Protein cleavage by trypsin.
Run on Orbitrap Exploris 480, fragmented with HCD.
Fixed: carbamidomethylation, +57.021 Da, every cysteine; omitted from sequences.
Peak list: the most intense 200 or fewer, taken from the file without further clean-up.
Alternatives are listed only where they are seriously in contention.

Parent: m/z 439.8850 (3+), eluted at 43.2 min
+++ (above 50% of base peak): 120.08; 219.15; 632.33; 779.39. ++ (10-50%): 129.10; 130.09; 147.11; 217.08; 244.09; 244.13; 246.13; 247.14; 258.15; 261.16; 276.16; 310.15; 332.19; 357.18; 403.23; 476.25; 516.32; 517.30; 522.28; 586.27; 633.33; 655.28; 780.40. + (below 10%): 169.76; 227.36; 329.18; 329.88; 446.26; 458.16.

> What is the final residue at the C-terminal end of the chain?
It is lysine (K).

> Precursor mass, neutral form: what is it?
Taking the proton mass 1.00728 off the m/z and then multiplying by 3 gives 1316.633 Da.

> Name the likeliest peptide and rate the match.
HTAFESELAANK
Conf.: 99%

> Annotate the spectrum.
120.08 immonium F, 403.23 y(4), 129.10 y(1)-H2O, 332.19 y(3), 586.27 b(5), 147.11 y(1), 310.15 b(3), 516.32 y(5), 655.28 b(6)-H2O, 261.16 y(2), 244.13 y(2)-NH3, 130.09 y(1)-NH3